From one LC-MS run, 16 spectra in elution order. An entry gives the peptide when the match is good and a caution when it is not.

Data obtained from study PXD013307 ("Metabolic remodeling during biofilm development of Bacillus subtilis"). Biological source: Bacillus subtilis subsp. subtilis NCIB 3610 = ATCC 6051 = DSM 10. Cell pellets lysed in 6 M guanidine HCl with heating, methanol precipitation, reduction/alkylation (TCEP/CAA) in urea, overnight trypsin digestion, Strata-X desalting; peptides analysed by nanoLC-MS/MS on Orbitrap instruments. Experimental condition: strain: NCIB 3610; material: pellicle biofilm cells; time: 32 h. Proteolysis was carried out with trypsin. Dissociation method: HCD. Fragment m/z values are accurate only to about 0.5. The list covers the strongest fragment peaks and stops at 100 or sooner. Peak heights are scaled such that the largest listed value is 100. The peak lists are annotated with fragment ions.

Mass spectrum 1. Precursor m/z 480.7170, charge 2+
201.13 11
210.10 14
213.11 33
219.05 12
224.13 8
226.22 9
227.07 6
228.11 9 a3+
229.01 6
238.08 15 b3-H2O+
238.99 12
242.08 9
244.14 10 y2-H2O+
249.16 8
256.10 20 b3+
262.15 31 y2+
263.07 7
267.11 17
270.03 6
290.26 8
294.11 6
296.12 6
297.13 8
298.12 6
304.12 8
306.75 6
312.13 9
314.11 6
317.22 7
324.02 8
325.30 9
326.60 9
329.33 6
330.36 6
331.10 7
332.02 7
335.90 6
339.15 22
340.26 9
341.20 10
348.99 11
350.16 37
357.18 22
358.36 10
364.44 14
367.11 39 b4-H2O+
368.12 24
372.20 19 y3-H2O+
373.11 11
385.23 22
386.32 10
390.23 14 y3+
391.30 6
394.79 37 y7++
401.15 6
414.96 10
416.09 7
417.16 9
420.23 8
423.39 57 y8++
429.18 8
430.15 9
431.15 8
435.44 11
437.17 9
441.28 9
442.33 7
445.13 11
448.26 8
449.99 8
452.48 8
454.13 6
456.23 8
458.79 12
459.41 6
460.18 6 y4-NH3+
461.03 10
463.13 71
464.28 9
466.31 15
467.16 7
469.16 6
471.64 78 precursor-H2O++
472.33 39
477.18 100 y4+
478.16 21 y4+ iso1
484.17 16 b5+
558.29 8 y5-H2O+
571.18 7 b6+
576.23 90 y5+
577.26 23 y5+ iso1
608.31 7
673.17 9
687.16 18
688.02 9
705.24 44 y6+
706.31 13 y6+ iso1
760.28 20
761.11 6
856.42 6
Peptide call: DGT[Dehydrated]EVSQDK (highly likely, 85%)
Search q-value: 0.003
Protein match: ATP-dependent Clp protease ATP-binding subunit ClpX (clpX, P50866)
Species: Bacillus subtilis

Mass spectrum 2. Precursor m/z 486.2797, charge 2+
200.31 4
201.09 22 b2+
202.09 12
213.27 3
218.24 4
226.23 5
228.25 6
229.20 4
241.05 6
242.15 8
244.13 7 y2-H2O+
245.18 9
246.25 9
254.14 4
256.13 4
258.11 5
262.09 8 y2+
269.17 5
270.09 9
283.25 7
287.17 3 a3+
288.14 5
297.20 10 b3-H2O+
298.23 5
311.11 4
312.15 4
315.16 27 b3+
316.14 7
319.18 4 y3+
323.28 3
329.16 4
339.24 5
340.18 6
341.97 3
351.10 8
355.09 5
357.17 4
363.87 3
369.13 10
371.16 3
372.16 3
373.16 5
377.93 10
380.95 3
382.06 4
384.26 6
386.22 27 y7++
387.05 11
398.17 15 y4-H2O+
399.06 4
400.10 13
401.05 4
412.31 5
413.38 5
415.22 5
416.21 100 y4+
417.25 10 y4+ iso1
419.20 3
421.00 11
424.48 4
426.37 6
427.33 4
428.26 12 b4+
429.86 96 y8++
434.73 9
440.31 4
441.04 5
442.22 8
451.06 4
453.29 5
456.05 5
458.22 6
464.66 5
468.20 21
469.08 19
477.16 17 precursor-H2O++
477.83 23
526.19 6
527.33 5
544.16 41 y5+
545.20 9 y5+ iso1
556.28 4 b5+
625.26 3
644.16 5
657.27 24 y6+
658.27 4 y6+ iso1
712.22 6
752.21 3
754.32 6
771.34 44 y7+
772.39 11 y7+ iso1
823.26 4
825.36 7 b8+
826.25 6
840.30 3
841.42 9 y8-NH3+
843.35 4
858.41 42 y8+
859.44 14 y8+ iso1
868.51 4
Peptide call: LSNLKPGDK (almost certain, 99%)
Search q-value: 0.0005
Protein match: Major biofilm matrix component (tasA, P54507)
Species: Bacillus subtilis
Specificity: one end was not made by the enzyme

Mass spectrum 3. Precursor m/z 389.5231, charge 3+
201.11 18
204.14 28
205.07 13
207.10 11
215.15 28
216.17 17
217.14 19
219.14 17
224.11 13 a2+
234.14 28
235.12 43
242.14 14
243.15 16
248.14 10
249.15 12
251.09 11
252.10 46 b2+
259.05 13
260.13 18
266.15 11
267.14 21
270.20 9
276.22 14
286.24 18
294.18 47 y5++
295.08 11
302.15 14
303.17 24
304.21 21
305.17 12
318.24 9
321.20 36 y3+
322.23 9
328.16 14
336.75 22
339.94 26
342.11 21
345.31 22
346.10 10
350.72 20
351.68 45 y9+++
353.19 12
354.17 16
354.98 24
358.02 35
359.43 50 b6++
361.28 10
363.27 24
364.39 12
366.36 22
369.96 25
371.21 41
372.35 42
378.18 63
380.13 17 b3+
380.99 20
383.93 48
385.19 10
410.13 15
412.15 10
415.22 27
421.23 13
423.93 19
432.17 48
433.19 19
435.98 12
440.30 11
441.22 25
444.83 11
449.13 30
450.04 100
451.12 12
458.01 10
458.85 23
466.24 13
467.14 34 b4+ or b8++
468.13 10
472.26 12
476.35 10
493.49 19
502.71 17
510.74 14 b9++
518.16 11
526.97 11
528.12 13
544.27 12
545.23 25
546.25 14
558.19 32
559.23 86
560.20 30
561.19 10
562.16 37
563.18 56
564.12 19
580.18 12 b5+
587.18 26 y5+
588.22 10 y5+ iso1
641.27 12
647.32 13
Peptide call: NHQSLHESSK (almost certain, 99%)
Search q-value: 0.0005
Protein match: Uncharacterized protein YxbC (yxbC, P46327)
Species: Bacillus subtilis
Specificity: one end was not made by the enzyme

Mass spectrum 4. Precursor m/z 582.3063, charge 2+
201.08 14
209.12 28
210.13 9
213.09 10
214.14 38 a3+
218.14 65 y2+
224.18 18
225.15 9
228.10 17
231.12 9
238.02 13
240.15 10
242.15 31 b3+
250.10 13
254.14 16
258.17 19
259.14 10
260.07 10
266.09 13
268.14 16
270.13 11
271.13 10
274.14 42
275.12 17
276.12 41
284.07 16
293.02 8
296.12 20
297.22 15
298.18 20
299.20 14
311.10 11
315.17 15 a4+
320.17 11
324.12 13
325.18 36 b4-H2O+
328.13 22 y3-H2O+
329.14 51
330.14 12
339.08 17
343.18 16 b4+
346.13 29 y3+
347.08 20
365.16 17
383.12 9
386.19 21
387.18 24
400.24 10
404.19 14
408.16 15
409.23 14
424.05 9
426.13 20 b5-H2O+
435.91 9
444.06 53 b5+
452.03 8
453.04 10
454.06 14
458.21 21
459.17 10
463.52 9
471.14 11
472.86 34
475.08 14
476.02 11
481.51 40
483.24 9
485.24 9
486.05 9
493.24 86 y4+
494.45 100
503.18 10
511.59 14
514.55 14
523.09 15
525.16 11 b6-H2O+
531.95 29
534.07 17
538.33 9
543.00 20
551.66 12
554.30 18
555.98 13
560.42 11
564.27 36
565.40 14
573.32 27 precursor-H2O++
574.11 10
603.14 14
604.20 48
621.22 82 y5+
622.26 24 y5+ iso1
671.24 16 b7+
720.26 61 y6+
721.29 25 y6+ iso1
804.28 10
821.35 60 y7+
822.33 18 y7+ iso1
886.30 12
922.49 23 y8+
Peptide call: TGT[Dehydrated]TTVQFQAK (about even, 60%) / TGTT[Dehydrated]TVQFQAK (less likely, 20%) / T[Dehydrated]GTTTVQFQAK (less likely, 5%)
Protein match: D-aminopeptidase (dppA, P26902)
Species: Bacillus subtilis

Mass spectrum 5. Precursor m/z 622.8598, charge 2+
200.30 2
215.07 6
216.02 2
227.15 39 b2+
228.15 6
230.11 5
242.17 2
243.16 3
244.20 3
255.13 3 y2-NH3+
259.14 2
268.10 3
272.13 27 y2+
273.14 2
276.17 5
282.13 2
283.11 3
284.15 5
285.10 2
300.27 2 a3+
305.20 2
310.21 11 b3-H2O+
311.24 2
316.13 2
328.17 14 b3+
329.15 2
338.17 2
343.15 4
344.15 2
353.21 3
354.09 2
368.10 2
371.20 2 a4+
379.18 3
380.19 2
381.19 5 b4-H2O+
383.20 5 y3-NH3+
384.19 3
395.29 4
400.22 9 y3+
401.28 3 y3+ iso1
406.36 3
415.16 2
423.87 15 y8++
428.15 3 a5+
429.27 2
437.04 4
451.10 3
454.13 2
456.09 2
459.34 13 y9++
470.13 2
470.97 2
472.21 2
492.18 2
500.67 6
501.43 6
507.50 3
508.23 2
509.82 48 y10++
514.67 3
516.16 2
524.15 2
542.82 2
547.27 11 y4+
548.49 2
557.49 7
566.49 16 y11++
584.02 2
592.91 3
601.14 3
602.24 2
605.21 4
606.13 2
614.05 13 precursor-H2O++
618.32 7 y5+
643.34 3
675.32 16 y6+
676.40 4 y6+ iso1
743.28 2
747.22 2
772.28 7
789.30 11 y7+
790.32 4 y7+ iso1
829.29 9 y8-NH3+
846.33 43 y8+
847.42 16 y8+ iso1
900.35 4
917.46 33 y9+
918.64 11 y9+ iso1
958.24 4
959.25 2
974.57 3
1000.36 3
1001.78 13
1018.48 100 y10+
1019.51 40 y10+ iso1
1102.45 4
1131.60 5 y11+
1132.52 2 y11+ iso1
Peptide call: IITAGNGAFKPR (almost certain, 99%)
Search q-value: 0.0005
Protein match: Ferredoxin--NADP reductase 2 (yumC, O05268)
Species: Bacillus subtilis
Specificity: one end was not made by the enzyme

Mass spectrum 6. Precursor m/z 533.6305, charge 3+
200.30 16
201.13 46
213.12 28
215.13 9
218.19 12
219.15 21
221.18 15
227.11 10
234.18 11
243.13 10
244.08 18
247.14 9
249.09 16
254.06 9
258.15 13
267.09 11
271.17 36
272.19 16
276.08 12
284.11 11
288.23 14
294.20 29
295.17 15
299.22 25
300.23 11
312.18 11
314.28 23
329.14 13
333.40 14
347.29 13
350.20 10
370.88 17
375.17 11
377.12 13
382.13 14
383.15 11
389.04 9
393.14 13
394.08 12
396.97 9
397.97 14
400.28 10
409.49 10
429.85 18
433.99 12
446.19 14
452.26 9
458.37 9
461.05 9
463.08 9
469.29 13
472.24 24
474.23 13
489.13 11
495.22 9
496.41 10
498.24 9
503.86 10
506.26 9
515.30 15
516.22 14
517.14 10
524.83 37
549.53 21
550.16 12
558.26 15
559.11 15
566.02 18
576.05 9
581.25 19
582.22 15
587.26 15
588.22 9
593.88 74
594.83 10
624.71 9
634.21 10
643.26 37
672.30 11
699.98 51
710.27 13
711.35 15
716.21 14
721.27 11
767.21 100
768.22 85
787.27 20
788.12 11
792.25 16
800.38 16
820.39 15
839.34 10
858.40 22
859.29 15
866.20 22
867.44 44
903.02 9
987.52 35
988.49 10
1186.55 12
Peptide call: not identified

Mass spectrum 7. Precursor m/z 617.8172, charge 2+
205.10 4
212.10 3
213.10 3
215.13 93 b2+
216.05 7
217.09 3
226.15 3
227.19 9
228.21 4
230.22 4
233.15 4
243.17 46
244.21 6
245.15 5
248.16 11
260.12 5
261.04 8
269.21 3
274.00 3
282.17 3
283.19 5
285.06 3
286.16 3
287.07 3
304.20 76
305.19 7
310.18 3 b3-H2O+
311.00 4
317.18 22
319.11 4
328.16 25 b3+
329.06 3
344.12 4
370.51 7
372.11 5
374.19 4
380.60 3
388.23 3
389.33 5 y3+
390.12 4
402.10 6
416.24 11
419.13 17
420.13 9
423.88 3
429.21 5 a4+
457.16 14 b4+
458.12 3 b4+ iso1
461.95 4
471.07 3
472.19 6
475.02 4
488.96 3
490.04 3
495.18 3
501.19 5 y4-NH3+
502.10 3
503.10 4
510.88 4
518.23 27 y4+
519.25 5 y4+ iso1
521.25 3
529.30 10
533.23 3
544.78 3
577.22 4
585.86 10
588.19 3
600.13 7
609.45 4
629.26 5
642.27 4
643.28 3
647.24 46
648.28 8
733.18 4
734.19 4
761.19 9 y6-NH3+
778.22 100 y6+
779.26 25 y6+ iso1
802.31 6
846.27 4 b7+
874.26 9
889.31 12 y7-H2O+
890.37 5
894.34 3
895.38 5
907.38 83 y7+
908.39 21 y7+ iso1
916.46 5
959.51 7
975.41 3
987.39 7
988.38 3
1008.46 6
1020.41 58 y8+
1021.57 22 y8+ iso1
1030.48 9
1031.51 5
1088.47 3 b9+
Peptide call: ITLEYD[Dehydrated]ENKK (highly likely, 85%)
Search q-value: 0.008

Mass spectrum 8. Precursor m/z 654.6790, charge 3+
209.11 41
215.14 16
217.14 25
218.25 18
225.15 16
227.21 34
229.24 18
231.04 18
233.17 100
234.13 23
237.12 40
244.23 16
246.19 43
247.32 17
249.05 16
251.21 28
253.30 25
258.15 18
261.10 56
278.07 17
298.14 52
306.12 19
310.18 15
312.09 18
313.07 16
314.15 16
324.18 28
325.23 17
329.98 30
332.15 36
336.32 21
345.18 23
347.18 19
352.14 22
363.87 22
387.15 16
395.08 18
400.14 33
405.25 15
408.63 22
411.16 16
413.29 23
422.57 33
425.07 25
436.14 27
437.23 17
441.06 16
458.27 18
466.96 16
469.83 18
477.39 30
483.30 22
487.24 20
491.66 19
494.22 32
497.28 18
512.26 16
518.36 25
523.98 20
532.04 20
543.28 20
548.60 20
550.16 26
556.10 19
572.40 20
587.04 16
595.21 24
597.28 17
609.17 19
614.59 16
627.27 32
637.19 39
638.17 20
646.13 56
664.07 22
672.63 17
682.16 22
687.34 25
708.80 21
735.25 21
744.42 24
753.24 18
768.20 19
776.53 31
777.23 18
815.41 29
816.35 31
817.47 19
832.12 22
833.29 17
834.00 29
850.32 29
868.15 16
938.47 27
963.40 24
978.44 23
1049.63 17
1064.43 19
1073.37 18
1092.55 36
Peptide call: no peptide assigned

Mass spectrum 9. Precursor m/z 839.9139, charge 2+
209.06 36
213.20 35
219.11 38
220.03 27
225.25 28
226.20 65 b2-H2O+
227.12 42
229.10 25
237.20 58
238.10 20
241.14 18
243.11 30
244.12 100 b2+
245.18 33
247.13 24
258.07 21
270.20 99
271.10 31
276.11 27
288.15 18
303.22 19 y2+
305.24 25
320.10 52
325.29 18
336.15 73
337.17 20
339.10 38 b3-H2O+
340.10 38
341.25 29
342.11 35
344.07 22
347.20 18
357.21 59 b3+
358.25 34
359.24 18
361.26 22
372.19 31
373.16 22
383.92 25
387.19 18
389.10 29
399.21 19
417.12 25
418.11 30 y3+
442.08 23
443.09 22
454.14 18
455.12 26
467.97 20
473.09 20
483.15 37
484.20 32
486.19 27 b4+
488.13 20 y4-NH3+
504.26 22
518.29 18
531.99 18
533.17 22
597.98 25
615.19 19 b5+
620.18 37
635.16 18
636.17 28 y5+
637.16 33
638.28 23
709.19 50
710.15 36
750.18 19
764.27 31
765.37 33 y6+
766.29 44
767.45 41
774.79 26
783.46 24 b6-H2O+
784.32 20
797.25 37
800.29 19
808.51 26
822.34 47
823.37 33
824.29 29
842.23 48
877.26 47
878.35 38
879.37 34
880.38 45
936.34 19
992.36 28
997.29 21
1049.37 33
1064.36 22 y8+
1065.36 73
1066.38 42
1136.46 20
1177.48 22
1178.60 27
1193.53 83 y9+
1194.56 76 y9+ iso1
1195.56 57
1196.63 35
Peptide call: DKLEEWIEMSN[Deamidated]RK (less likely, 30%)

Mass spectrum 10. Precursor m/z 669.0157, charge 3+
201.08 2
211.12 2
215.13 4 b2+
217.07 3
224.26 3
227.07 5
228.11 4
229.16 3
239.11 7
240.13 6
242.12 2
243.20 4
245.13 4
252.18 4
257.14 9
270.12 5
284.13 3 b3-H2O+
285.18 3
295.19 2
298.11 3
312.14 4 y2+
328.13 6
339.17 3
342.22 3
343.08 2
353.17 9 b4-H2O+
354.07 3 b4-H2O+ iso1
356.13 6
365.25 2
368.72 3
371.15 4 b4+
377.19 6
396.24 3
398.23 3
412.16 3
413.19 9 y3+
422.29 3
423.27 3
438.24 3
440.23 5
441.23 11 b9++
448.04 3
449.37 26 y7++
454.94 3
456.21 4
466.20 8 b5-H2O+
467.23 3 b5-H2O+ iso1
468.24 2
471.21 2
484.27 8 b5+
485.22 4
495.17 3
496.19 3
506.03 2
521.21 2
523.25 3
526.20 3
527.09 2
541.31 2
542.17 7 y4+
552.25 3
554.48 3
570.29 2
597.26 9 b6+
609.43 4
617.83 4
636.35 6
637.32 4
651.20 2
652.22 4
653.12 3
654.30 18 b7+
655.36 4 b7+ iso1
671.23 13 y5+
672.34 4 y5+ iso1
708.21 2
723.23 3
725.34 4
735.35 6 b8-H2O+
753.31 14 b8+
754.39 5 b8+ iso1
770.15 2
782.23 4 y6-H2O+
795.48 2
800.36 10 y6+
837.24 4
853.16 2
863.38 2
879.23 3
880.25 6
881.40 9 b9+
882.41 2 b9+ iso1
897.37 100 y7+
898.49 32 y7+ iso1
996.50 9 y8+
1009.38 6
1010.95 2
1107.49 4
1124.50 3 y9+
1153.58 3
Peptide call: TLSS[Dehydrated]IIGVQQVPEEETHR (about even, 40%) / TLS[Dehydrated]SIIGVQQVPEEETHR (about even, 40%) / T[Dehydrated]LSSIIGVQQVPEEETHR (less likely, 5%)
Protein match: UTP--glucose-1-phosphate uridylyltransferase (gtaB, Q05852)
Species: Bacillus subtilis

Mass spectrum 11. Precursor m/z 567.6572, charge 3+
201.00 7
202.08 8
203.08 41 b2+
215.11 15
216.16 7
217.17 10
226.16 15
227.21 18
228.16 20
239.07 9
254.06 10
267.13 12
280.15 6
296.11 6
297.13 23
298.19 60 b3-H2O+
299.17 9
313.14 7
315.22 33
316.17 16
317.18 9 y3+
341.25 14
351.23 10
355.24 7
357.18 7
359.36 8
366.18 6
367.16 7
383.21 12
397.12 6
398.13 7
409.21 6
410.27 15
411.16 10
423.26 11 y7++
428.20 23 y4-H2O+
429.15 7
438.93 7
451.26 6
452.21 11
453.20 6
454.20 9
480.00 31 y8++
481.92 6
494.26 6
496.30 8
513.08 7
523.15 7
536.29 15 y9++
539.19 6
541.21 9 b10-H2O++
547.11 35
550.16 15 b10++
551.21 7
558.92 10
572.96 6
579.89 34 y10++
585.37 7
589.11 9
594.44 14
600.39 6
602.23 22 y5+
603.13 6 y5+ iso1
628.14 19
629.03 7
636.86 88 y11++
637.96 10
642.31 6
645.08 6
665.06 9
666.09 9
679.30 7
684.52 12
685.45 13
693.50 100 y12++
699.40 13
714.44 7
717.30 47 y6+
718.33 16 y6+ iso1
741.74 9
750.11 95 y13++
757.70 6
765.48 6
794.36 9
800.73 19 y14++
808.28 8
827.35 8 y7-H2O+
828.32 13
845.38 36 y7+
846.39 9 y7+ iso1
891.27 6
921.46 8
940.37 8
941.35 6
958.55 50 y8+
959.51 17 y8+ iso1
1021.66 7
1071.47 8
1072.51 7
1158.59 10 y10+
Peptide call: TTLLNSILQN[Deamidated]REGLK (almost certain, 98%)
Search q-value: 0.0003
Protein match: Zinc chaperone YciC (yciC, P94400)
Species: Bacillus subtilis

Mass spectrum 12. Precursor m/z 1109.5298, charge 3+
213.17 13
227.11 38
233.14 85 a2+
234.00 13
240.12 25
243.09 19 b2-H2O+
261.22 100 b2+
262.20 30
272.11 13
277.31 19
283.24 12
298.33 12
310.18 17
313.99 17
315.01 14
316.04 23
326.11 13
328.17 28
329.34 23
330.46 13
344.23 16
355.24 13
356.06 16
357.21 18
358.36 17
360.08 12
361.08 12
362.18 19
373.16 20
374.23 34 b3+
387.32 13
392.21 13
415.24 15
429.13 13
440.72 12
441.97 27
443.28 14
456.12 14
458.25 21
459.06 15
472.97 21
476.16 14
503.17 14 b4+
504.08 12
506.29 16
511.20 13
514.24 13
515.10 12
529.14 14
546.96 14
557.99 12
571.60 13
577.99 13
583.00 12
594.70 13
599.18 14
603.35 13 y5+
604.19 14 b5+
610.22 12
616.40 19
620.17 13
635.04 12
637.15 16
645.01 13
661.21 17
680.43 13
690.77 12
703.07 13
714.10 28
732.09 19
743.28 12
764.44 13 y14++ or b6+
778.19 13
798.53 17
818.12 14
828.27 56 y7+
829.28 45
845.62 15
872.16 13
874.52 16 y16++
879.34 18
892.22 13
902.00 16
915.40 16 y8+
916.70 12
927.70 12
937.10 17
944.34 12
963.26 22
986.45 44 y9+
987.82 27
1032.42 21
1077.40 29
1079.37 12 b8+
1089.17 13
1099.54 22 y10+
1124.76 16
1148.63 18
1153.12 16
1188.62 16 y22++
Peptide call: LFLETC[Carbamidomethyl]WEAIEDAGYTPETIASPQGENKR via the M+1 peak (highly likely, 85%)
Protein match: Polyketide synthase PksM (pksM, P40872)
Species: Bacillus subtilis

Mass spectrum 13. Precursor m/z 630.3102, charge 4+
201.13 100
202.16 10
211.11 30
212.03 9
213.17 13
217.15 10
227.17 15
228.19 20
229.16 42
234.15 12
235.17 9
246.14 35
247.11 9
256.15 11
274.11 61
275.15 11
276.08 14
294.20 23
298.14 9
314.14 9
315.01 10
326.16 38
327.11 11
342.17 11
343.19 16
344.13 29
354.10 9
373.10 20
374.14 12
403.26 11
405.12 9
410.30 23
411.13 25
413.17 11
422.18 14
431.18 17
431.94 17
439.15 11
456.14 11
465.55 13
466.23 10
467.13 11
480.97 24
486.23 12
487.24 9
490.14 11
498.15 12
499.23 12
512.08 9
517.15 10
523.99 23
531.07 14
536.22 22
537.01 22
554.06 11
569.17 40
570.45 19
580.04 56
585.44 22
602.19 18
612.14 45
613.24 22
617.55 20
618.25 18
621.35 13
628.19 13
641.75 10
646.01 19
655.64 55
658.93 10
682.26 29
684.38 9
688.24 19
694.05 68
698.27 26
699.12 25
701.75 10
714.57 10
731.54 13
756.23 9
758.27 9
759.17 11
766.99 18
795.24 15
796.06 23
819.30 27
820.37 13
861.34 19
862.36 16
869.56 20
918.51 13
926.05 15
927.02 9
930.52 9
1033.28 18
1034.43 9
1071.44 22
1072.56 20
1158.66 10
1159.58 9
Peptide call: not identified

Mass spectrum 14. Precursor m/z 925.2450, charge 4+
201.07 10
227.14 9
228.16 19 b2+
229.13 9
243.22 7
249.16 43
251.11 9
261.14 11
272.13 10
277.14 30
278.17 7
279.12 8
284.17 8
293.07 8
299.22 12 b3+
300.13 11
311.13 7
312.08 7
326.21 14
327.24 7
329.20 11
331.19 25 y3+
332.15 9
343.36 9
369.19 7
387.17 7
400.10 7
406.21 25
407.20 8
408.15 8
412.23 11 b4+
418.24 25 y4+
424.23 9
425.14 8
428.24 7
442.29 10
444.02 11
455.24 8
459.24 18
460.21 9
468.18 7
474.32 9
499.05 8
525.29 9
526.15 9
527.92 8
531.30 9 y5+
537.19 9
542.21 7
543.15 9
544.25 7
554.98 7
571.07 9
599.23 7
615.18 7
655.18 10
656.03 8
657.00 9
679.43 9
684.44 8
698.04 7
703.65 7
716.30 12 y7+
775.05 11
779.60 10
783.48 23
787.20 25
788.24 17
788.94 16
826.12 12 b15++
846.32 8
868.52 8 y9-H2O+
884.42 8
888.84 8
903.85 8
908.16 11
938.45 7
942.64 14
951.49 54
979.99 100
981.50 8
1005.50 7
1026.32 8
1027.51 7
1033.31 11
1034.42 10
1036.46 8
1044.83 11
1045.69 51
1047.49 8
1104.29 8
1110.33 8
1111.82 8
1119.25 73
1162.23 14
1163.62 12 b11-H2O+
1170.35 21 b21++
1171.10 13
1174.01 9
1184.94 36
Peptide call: VQAIVNELKGEKIDIVNWSSDPVEFVANALSPSK via the M+1 peak (more likely than not, 80%)

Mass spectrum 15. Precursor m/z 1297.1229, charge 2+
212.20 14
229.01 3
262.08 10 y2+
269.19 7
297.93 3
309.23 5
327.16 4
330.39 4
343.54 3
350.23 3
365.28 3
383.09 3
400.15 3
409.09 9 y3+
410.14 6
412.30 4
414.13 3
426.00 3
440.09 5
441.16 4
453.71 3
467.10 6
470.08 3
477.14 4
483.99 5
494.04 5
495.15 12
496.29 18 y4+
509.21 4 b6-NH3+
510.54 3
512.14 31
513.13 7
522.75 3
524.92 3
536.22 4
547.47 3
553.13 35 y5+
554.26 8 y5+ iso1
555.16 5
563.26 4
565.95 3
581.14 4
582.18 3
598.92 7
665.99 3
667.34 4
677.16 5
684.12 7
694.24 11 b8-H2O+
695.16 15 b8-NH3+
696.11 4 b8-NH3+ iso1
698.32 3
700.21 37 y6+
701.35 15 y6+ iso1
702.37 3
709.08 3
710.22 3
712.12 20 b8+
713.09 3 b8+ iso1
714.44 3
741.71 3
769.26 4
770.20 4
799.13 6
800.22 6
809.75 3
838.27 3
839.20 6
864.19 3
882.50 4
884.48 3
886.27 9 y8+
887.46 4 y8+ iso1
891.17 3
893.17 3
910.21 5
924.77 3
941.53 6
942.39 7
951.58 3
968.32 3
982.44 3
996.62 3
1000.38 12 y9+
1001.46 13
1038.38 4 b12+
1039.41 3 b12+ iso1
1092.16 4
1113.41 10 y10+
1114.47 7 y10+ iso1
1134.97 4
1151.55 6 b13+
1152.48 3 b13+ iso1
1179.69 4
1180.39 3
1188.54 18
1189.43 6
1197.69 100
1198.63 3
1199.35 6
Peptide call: LSPNGGGEPTGALAEEINSVFGSFDK (almost certain, 99%)
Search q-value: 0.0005
Protein match: Superoxide dismutase [Mn] (sodA, P54375)
Species: Bacillus subtilis
Specificity: one end was not made by the enzyme

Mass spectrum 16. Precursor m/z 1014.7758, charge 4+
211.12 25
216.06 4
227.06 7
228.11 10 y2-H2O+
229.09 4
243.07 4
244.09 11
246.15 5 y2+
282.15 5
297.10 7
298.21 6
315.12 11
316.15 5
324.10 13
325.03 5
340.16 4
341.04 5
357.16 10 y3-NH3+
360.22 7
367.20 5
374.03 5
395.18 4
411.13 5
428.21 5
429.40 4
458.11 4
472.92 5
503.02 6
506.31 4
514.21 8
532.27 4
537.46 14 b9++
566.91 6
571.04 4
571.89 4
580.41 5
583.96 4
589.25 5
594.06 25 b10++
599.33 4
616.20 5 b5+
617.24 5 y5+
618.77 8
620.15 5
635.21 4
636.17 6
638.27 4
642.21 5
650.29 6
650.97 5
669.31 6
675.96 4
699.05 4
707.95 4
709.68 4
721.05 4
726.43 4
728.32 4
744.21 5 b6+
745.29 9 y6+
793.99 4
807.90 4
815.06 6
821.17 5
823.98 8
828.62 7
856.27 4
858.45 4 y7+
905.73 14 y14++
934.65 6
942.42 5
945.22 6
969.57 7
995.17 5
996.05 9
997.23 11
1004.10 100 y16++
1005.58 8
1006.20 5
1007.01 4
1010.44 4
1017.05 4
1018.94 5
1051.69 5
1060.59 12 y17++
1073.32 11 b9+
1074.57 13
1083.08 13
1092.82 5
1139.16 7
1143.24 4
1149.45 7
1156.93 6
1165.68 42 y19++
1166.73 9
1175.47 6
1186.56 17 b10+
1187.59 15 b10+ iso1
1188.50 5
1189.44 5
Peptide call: FSLMHQAEELLINEAPIIPVYFYN[Deamidated]QVHLQNEQVK (about even, 60%) / FSLMHQAEELLINEAPIIPVYFYNQ[Deamidated]VHLQNEQVK (less likely, 25%)
Protein match: Dipeptide-binding protein DppE (dppE, P26906)
Species: Bacillus subtilis